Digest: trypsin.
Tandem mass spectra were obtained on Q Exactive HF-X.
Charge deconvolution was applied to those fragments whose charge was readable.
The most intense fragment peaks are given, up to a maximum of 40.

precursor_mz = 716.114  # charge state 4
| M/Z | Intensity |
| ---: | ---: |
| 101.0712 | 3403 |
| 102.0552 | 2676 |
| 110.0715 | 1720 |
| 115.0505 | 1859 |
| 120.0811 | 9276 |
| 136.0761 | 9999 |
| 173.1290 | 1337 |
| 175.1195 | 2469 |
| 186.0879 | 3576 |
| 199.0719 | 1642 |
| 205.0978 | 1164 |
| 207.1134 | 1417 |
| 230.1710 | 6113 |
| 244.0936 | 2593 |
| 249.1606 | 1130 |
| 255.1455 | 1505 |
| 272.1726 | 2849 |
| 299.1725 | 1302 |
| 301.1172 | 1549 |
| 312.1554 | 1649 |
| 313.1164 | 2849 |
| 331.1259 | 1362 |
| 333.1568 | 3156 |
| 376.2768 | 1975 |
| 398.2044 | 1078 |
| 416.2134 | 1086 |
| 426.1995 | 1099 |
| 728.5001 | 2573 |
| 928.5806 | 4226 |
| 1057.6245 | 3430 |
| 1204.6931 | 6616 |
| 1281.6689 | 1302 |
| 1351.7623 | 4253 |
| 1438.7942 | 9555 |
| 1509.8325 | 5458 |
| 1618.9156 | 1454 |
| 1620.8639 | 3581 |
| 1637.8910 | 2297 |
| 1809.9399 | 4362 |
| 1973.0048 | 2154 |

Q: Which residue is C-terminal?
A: Arginine (R).

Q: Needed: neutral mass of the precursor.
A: First m/z − 1.00728, then × 4: 2860.427 Da.

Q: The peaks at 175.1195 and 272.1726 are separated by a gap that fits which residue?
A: The gap equals 97.0531 and corresponds to proline (P), which has a residue mass of 97.0528.

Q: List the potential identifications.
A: GGESIFGQLYGDQASFFEAEK[+229.1629]VPR
Match confidence: 0.99
Other candidates: -

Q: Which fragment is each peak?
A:
101.07: immonium Q
102.06: immonium E
115.05: b2
120.08: immonium F
136.08: immonium Y
175.12: y1
186.09: int GQ
205.10: int FG
230.17: tag ion
244.09: b3
255.15: y2-NH3
272.17: y2
299.17: int GQL
301.12: int GDQ
313.12: b4-H2O
331.13: b4
333.16: int FGQ
426.20: b5-H2O
728.50: y4
928.58: y6
1057.62: y7
1204.69: y8
1351.76: y9
1438.79: y10
1509.83: y11
1620.86: y12-NH3
1637.89: y12
1809.94: y14
1973.00: y15